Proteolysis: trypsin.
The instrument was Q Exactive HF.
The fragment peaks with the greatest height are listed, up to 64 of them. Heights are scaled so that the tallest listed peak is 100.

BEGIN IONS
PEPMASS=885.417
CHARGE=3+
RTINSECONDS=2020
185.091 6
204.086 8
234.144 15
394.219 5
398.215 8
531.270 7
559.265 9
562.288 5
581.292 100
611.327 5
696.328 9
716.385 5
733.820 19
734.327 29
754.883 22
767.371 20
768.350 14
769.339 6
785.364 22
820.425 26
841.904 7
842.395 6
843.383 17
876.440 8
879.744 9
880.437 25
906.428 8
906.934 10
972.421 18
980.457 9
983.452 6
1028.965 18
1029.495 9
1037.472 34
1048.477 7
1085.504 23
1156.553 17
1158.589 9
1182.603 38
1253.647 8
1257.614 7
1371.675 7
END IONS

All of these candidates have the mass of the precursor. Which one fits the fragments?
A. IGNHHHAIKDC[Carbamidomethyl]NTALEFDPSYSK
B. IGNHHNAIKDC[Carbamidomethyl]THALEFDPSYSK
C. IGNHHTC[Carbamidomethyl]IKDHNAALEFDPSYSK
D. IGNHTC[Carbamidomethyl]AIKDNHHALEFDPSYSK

The answer is IGNHHHAIKDC[Carbamidomethyl]NTALEFDPSYSK, option A.

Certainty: high, 99%
Interpreted peaks: y5 = 581.292, b18^2+ = 1037.472, b8 = 880.437, y9 = 1085.504, b14^2+ = 785.364, b7 = 767.371, y8 = 972.421, b18-17^2+ = 1028.965, y10 = 1156.553, y7 = 843.383, y2 = 234.144, b16^2+ isotope = 906.934, b6 = 696.328, prec-17^3+ = 879.744, b5 = 559.265, b16^2+ = 906.428, b15^2+ = 841.904, y11 = 1257.614, y18^2+ = 1048.477, int(PS) = 185.091, b10^2+ = 562.288